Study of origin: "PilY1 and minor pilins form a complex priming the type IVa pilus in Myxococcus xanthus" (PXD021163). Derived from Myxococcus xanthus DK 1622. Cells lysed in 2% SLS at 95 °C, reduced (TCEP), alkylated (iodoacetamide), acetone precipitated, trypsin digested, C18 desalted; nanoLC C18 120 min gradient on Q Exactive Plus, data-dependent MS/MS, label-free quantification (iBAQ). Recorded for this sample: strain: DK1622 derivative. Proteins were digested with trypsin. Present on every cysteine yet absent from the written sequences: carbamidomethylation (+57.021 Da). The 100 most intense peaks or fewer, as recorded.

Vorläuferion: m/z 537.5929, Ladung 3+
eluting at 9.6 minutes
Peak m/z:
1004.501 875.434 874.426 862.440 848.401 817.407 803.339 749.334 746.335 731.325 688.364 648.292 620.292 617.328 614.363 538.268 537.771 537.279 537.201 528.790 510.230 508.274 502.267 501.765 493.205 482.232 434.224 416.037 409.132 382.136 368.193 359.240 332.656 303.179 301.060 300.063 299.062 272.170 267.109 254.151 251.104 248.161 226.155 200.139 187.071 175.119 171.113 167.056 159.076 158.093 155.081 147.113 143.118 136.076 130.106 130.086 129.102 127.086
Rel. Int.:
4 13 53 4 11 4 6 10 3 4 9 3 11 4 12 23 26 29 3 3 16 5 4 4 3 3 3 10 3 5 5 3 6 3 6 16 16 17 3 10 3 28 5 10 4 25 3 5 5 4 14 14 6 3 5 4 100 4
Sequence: KDEHPGVVQ(deam)GEADTK
Confidence in the match: 0.99
Mass error: -0.9 ppm | Intensity explained: 39% | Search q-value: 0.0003 | Species: Myxococcus xanthus
Interpreted peaks: 129.102 is y1-H2O | 130.086 is y1-NH3 | 130.106 is y1-H2O iso1 | 147.113 is y1 | 248.161 is y2 | 254.151 is internal PGV | 332.656 is b6²⁺ | 382.136 is internal DEH | 434.224 is y4 | 493.205 is b4-NH3 | 510.230 is b4 | 620.292 is y6 | 731.325 is y7-H2O | 746.335 is b7-NH3 | 749.334 is y7 | 848.401 is y8 | 862.440 is b8 | 1004.501 is y10